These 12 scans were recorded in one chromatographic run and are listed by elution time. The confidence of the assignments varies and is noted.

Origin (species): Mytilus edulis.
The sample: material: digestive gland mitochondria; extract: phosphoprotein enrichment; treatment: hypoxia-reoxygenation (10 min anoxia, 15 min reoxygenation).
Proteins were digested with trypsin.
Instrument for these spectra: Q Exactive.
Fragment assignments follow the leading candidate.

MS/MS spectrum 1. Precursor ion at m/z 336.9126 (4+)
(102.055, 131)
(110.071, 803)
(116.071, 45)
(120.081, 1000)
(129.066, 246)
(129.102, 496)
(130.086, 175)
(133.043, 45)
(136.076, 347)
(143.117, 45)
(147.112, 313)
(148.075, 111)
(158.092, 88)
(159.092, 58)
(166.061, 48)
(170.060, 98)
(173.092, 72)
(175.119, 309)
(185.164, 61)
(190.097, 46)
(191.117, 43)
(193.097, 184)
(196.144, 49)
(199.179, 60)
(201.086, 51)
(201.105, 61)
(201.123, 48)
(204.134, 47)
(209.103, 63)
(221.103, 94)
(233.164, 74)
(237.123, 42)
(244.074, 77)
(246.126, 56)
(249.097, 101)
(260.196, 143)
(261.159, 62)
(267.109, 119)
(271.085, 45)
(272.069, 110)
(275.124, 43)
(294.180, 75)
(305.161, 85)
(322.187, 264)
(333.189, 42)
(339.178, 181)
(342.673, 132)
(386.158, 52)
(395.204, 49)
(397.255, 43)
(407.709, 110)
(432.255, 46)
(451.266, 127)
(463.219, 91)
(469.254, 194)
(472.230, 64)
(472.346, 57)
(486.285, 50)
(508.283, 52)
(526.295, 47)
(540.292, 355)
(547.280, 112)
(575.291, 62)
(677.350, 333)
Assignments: 175.119 y(1) +R; 322.187 y(2) +F; 469.254 y(3) +F; 540.292 y(4) +A; 677.350 y(5) +H; 339.178 y(5)^2; 407.709 y(6)^2 +H; 472.230 y(7)^2 +E; 158.092 y(1)-NH3; 305.161 y(2)-NH3; 271.085 b(2)-H2O; 272.069 b(2)-NH3; 209.103 internal HA; 249.097 internal EH-H2O; 267.109 internal EH; 275.124 internal HH; 102.055 E immonium; 110.071 H immonium; 120.081 F immonium; 133.043 C(cam) immonium
Possible sequences:
1. QC(cam)IEHHAFFR: near certain
Mods: carbamidomethylation on C2; Elemental formula: C60H85N19O15S; Protein match: FARP2 (MEDL_32697, A0A8S3SGU1)

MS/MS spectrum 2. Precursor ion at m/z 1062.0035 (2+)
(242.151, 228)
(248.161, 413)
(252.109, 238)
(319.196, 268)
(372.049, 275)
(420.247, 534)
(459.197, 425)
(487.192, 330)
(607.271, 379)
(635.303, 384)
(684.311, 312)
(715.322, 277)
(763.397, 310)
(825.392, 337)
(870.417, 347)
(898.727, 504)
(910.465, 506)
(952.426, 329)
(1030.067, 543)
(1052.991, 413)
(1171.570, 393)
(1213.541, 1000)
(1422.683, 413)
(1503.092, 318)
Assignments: 248.161 y(2) +TK; 319.196 y(3) +A; 420.247 y(4) +T; 763.397 y(7) +SQQ; 910.465 y(8) +F; 1171.570 y(10) +NF; 1422.683 y(12) +NH; 487.192 b(4); 952.426 b(8); 1213.541 b(10) +NF; 607.271 b(10)^2; 715.322 b(12)-H2O^2; 459.197 a(4); 1052.991 precursor-H2O^2; 252.109 internal NH
Possible sequences:
1. YEGHTLNHNFFSQQTATK: very likely
Mods: none; Elemental formula: C94H135N27O30

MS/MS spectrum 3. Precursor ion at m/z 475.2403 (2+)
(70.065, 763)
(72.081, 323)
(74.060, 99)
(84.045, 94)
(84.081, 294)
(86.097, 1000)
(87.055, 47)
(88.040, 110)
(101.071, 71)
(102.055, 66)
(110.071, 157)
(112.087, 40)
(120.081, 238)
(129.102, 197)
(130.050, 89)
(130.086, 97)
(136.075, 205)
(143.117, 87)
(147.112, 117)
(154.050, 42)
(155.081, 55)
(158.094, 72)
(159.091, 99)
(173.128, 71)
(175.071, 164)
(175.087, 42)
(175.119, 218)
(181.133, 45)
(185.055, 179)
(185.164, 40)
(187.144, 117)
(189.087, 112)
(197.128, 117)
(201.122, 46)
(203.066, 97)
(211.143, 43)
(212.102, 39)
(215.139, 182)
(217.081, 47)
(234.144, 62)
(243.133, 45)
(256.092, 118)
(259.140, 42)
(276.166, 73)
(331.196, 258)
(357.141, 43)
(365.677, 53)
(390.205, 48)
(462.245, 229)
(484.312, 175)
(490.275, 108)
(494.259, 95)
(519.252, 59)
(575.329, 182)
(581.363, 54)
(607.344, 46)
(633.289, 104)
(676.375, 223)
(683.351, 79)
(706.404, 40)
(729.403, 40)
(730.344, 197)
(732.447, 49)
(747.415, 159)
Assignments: 175.119 y(1) +R; 276.166 y(2) +T; 462.245 y(3) +W; 575.329 y(4) +L; 676.375 y(5) +T; 747.415 y(6) +A; 203.066 b(2) +DS; 158.094 y(1)-NH3; 259.140 y(2)-NH3; 729.403 y(6)-H2O; 185.055 b(2)-H2O; 256.092 b(3)-H2O; 357.141 b(4)-H2O; 88.040 a(1); 175.071 a(2); 74.060 T immonium; 86.097 L/I immonium; 112.087 R-NH3 immonium; 159.091 W immonium
Possible sequences:
1. DSATLWTR: near certain
Mods: none; Elemental formula: C41H64N12O14; Protein match: TRPM2 (MEDL_43346, A0A8S3TJJ3)

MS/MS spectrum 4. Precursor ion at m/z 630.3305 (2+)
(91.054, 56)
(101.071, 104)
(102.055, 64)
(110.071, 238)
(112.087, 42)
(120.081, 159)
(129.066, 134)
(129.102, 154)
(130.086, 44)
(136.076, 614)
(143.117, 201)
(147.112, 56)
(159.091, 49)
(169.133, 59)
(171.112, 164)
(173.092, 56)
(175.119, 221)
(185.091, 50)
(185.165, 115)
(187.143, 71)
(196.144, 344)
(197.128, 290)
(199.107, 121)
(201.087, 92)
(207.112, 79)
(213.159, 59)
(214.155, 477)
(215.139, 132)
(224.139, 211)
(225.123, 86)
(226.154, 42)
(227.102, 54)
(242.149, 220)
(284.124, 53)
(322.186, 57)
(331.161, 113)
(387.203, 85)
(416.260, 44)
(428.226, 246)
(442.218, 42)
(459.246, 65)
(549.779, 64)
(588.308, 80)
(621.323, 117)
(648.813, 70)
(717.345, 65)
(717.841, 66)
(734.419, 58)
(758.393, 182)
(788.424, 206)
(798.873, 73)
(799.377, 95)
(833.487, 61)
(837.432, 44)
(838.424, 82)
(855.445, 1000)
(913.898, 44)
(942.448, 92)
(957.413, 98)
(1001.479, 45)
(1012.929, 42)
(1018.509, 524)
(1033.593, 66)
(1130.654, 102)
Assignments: 175.119 y(1) +R; 322.186 y(2) +F; 459.246 y(3) +H; 758.393 y(6) +EGL; 855.445 y(7) +P; 428.226 y(7)^2; 1018.509 y(8) +Y; 242.149 b(2) +QI; 442.218 y(3)-NH3; 837.432 y(7)-H2O; 838.424 y(7)-NH3; 1001.479 y(8)-NH3; 224.139 b(2)-H2O; 225.123 b(2)-NH3; 387.203 b(3)-H2O; 101.071 a(1); 214.155 a(2); 621.323 precursor-H2O^2; 143.117 internal GL-CO; 171.112 internal GL; 199.107 internal PE-CO; 227.102 internal PE; 284.124 internal PEG; 102.055 E immonium; 110.071 H immonium; 112.087 R-NH3 immonium; 120.081 F immonium; 136.076 Y immonium
Possible sequences:
1. QIYPEGLHFR: near certain
Mods: none; Elemental formula: C59H86N16O15; Protein match: PHB2 (MEDL_23661, A0A8S3RSP0)

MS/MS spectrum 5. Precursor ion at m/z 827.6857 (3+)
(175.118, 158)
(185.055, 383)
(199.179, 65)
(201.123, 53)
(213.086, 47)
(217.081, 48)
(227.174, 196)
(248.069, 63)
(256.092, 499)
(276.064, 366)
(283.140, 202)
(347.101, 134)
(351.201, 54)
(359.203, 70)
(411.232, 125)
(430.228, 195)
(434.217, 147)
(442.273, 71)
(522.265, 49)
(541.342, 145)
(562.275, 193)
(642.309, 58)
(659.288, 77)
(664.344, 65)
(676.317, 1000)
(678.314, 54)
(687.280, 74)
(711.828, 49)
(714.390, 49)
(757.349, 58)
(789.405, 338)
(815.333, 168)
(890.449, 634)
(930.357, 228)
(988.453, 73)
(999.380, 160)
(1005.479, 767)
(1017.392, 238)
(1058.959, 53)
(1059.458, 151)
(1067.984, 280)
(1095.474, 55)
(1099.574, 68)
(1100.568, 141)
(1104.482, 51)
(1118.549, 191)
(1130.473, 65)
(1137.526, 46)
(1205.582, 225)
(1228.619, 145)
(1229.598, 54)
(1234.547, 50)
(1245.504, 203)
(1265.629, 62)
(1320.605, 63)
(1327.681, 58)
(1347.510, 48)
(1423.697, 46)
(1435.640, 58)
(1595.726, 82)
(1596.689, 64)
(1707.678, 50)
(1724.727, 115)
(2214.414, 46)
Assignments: 175.118 y(1) +R; 434.217 y(3) +C(cam)V; 562.275 y(4) +Q; 676.317 y(5) +N; 789.405 y(6) +I; 890.449 y(7) +T; 1005.479 y(8) +D; 1118.549 y(9) +L; 1205.582 y(10) +S; 1320.605 y(11) +D; 1435.640 y(12) +D; 1724.727 y(14) +EC(cam); 1067.984 y(18)^2; 276.064 b(2) +DC(cam); 347.101 b(3) +A; 659.288 y(5)-NH3; 988.453 y(8)-NH3; 1100.568 y(9)-H2O; 1707.678 y(14)-NH3; 1058.959 y(18)-H2O^2; 1059.458 y(18)-NH3^2; 248.069 a(2); 201.123 internal SL; 217.081 internal DT; 283.140 internal PGQ; 411.232 internal PGQK
Possible sequences:
1. DC(cam)APGQKEC(cam)DDSLDTINQC(cam)VR: near certain
Mods: carbamidomethylation on C2, carbamidomethylation on C9 and carbamidomethylation on C19; Elemental formula: C96H157N31O40S3; Protein match: TLN (MEDL_3170, A0A8S3PY79)

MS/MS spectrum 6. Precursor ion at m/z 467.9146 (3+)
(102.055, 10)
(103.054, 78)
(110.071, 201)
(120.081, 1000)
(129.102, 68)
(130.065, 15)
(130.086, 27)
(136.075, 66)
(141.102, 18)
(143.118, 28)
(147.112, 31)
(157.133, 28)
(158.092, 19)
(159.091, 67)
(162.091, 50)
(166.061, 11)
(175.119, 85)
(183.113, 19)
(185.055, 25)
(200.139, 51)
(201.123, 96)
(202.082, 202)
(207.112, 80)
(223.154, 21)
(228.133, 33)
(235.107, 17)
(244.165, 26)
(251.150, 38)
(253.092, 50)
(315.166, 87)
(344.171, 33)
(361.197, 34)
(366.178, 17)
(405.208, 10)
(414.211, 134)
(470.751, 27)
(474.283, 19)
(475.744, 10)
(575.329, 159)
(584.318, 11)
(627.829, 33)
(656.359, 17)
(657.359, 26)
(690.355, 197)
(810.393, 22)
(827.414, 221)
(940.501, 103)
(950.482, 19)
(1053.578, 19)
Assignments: 175.119 y(1) +R; 361.197 y(2) +W; 474.283 y(3) +L; 690.355 y(5) +DT; 940.501 y(7) +LH; 470.751 y(7)^2; 1053.578 y(8) +L; 584.318 y(9)^2 +N; 627.829 y(10)^2 +S; 235.107 b(2) +FS; 575.329 b(5) +NLL; 827.414 b(7) +HD; 414.211 b(7)^2; 158.092 y(1)-NH3; 344.171 y(2)-NH3; 810.393 b(7)-NH3; 405.208 b(7)-H2O^2; 207.112 a(2); 200.139 internal NL-CO; 202.082 internal SN; 223.154 internal LH-CO; 228.133 internal NL; 251.150 internal LH; 253.092 internal HD; 315.166 internal SNL; 366.178 internal LHD; 110.071 H immonium; 120.081 F immonium; 159.091 W immonium
Possible sequences:
1. FSNLLHDTLWR: near certain
Mods: none; Elemental formula: C65H96N18O17

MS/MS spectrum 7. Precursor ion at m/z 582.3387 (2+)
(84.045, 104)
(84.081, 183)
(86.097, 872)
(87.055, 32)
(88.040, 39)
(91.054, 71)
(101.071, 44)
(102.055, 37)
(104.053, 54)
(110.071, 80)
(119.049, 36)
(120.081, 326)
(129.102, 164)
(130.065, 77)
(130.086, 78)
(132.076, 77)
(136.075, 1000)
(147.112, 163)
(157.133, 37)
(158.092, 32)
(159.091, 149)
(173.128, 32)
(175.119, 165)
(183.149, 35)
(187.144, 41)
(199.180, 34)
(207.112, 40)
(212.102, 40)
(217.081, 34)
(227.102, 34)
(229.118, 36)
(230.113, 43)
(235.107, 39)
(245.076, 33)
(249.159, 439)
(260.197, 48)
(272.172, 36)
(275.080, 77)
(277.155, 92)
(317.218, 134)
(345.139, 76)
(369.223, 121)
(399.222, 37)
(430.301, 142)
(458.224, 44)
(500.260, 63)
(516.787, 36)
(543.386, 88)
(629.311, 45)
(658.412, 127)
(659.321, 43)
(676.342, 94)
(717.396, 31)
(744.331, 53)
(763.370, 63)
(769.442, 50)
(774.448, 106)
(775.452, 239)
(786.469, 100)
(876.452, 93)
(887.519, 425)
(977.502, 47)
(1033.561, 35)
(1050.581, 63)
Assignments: 147.112 y(1) +K; 260.197 y(2) +L; 317.218 y(3) +G; 430.301 y(4) +L; 543.386 y(5) +L; 658.412 y(6) +D; 786.469 y(7) +Q; 887.519 y(8) +T; 1050.581 y(9) +Y; 277.155 b(2) +LY; 129.102 y(1)-H2O; 130.086 y(1)-NH3; 769.442 y(7)-NH3; 1033.561 y(9)-NH3; 516.787 y(9)-H2O^2; 249.159 a(2); 212.102 internal TQ-H2O; 229.118 internal DL; 230.113 internal TQ; 345.139 internal TQD; 399.222 internal DLLG; 458.224 internal TQDL; 84.045 Q-NH3 immonium; 84.081 K-NH3 immonium; 86.097 L/I immonium; 88.040 D immonium; 101.071 Q immonium; 136.075 Y immonium
Possible sequences:
1. LYTQDLLGLK: near certain
Mods: none; Elemental formula: C54H90N12O16; Protein match: Palmitoyl-protein thioesterase 1 (MEDL_26244, A0A8S3RSR1)

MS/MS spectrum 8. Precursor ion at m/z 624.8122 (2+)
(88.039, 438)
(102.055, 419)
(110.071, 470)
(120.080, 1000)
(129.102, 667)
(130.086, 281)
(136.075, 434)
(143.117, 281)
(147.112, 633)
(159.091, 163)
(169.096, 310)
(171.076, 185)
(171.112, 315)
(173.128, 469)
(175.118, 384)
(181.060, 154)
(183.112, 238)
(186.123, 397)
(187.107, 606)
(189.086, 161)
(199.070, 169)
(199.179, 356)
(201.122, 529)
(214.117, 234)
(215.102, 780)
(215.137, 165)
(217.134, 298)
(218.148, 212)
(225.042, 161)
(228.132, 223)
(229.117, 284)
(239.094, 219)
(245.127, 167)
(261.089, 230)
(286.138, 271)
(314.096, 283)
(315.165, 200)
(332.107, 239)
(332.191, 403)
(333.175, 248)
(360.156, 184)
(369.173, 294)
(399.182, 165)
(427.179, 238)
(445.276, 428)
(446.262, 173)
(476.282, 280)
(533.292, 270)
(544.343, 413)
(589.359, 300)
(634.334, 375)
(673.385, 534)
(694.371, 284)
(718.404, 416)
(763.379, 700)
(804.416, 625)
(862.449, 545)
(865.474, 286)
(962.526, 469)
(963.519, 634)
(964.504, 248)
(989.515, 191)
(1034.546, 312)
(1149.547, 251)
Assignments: 147.112 y(1) +K; 218.148 y(2) +A; 332.191 y(3) +N; 445.276 y(4) +L; 544.343 y(5) +V; 673.385 y(6) +E; 804.416 y(7) +M; 332.107 b(3) +ESD; 129.102 y(1)-H2O; 130.086 y(1)-NH3; 201.122 y(2)-NH3; 315.165 y(3)-NH3; 199.070 b(2)-H2O; 314.096 b(3)-H2O; 427.179 b(4)-H2O; 102.055 a(1); 189.086 a(2); 360.156 internal DLM; 88.039 D immonium
Possible sequences:
1. ESDLMEVLNAK: near certain
Mods: none; Elemental formula: C52H89N13O20S; Protein match: Golgin subfamily A member 5 (MEDL_7159, A0A8S3Q686)
Another precursor seems to contribute: IGDPFEISTLR [z=2] - 171.112 b(2); 175.118 y(1); 286.138 b(3); 476.282 y(4); 589.359 y(5); 718.404 y(6); 865.474 y(7); 962.526 y(8)

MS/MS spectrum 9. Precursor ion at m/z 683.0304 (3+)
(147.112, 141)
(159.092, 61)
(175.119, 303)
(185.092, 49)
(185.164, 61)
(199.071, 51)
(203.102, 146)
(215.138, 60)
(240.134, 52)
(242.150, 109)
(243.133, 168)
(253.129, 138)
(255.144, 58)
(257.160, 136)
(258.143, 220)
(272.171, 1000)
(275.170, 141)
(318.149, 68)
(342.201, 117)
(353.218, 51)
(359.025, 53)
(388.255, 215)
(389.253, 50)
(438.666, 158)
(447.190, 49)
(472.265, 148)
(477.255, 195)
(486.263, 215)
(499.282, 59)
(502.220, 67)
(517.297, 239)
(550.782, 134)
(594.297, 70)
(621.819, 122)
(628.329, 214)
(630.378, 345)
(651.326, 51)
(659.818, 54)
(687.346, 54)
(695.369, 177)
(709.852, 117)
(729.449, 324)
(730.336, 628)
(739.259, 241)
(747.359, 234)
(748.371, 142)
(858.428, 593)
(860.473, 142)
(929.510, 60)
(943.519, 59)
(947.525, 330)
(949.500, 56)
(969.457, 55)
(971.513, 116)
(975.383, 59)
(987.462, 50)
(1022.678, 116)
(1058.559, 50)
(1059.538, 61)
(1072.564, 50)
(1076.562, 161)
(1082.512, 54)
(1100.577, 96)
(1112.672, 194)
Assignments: 147.112 y(1) +K; 275.170 y(2) +Q; 388.255 y(3) +L; 517.297 y(4) +E; 630.378 y(5) +I; 729.449 y(6) +V; 947.525 y(8) +SM; 1076.562 y(9) +E; 502.220 b(4); 730.336 b(6) +LD; 858.428 b(7) +K; 971.513 b(8) +I; 486.263 b(8)^2; 550.782 b(9)^2 +E; 594.297 b(10)^2 +S; 659.818 b(11)^2 +M; 257.160 y(2)-H2O; 258.143 y(2)-NH3; 499.282 y(4)-H2O; 929.510 y(8)-H2O; 1058.559 y(9)-H2O; 1059.538 y(9)-NH3; 477.255 b(8)-H2O^2; 203.102 a(2); 943.519 a(8); 215.138 internal IE-CO; 242.150 internal LQ; 243.133 internal IE; 318.149 internal SMV; 342.201 internal VIE; 447.190 internal ESMV
Possible sequences:
1. TEDRLDKIESMVIELQK: near certain
Mods: none; Elemental formula: C87H151N23O31S; Protein match: Peroxisomal membrane protein PEX14 (MEDL_43298, A0A8S3TNN7)

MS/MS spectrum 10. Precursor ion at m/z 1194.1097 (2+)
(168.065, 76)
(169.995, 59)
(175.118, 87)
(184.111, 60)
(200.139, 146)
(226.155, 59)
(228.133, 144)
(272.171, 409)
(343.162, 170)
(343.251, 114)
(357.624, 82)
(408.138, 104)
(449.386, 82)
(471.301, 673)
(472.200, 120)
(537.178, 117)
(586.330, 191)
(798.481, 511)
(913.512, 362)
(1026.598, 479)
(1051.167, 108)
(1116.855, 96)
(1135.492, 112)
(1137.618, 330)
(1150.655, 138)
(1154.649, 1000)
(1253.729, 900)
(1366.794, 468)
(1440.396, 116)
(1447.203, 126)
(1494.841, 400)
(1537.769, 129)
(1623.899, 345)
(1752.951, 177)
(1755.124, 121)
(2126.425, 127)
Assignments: 175.118 y(1) +R; 272.171 y(2) +P; 471.301 y(4) +AK; 586.330 y(5) +D; 798.481 y(7) +LV; 913.512 y(8) +D; 1026.598 y(9) +L; 1154.649 y(10) +Q; 1253.729 y(11) +V; 1366.794 y(12) +L; 1494.841 y(13) +Q; 1623.899 y(14) +E; 1752.951 y(15) +E; 228.133 b(2) +NI; 343.162 b(3) +D; 472.200 b(4) +E; 1137.618 y(10)-NH3; 200.139 a(2); 226.155 internal KP; 408.138 internal DEY; 537.178 internal DEYE
Possible sequences:
1. NIDEYEEQLVQLDLVDAKPR: near certain
Mods: none; Elemental formula: C104H167N27O37; Protein match: cAMP-dependent protein kinase type II regulatory subunit (MEDL_45752, A0A8S3THE1)

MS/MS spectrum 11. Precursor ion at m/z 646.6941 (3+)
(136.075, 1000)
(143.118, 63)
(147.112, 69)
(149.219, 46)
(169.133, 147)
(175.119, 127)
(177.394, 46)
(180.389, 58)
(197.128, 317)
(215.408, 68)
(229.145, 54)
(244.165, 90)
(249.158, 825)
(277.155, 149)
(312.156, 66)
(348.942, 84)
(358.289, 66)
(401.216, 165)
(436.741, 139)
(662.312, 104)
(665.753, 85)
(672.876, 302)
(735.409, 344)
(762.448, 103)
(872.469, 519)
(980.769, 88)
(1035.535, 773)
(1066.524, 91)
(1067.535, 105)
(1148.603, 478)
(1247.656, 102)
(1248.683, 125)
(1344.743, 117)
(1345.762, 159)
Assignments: 175.119 y(1) +R; 735.409 y(6); 872.469 y(7) +H; 436.741 y(7)^2; 1035.535 y(8) +Y; 1344.743 y(11) +PVI; 672.876 y(11)^2; 277.155 b(2) +YI; 249.158 a(2); 169.133 internal PV-CO; 197.128 internal PV; 401.216 internal GFPV; 136.075 Y immonium
Possible sequences:
1. YILGFPVIYHYINGIR: very likely
Mods: none; Elemental formula: C96H140N22O21; Protein match: SDHC (MEDL_22697, A0A8S3RNN9)

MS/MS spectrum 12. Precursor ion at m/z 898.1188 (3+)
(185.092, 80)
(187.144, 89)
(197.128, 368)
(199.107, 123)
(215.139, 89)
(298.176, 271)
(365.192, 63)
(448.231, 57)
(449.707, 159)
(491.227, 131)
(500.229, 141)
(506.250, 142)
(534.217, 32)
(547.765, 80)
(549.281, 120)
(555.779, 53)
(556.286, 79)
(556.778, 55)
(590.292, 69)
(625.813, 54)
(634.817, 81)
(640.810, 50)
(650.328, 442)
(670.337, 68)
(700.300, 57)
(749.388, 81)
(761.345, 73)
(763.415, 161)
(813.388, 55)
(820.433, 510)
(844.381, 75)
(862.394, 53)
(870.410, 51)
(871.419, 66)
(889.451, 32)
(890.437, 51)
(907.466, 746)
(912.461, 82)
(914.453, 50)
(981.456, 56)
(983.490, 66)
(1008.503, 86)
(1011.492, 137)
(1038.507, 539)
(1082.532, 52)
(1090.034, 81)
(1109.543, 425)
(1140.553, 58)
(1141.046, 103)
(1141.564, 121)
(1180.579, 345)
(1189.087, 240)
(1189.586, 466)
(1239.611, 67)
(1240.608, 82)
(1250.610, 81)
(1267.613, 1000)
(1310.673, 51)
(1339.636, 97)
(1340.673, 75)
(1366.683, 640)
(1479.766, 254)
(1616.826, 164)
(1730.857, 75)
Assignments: 448.231 y(3) +C(cam)LR; 549.281 y(4) +T; 650.328 y(5) +T; 763.415 y(6) +I; 820.433 y(7) +G; 907.466 y(8) +S; 1038.507 y(9) +M; 1109.543 y(10) +A; 1180.579 y(11) +A; 1267.613 y(12) +S; 1366.683 y(13) +V; 1479.766 y(14) +I; 1616.826 y(15) +H; 1730.857 y(16) +N; 1008.503 y(19)^2 +GDL; 1090.034 y(20)^2 +Y; 1140.553 y(21)^2 +T; 1189.087 y(22)^2 +P; 1239.611 y(23)^2 +T; 215.139 b(2) +LT; 889.451 y(8)-H2O; 890.437 y(8)-NH3; 197.128 b(2)-H2O; 298.176 b(3)-H2O; 187.144 a(2); 199.107 internal TP; 365.192 internal LNH; 534.217 internal PTYGD; 1141.046 y(21)^2 13C; 1189.586 y(22)^2 13C
Possible sequences:
1. LTTPTYGDLNHIVSAAMSGITTC(cam)LR: toss-up
2. LTTPTYGDLNHLVSAAMSGITTC(cam)LR: toss-up
I/L variants: identical fragment masses.